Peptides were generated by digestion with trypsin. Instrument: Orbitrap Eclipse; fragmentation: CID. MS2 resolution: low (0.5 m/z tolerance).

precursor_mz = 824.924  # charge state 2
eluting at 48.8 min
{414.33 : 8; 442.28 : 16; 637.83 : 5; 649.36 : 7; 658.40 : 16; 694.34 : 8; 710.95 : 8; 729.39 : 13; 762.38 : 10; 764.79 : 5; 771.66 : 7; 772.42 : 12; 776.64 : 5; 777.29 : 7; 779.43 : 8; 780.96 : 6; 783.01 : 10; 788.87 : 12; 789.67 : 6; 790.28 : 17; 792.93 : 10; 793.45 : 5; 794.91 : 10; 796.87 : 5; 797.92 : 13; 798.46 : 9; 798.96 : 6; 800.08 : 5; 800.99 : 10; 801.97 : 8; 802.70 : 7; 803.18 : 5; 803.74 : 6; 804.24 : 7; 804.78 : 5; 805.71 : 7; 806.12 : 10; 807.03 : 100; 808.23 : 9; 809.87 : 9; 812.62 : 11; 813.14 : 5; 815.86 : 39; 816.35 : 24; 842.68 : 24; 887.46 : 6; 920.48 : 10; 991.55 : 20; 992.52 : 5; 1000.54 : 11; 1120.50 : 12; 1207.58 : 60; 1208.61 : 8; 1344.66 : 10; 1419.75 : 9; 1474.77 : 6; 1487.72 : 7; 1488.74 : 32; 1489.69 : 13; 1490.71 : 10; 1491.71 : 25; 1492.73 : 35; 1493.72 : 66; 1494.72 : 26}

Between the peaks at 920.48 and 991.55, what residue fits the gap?
The two peaks differ by 71.07; this matches alanine (A), residue mass 71.04.

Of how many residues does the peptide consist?
Number of residues: 12.

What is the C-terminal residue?
R = arginine.

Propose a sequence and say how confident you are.
[TMTpro]-HSEASALC[Carbamidomethyl]NLSR, almost certain

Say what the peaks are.
649.36 (y5), 762.38 (y6), 920.48 (y8), 991.55 (y9), 1120.50 (y10), 1207.58 (y11), 442.28 (b1), 658.40 (b3), 729.39 (b4), 887.46 (b6), 1000.54 (b7), 637.83 (b9²⁺), 694.34 (b10²⁺), 1474.77 (b11), 798.46 (b5-H2O), 414.33 (a1), 815.86 (precursor-H2O²⁺), 992.52 (y9 iso1), 1208.61 (y11 iso1)

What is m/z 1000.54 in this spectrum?
You are looking at b7 at m/z 1000.54, which corresponds to the first 7 residues (HSEASAL), charge 1+.

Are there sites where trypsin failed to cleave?
No, none.

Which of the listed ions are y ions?
y5, y6, y8, y9, y10 and y11.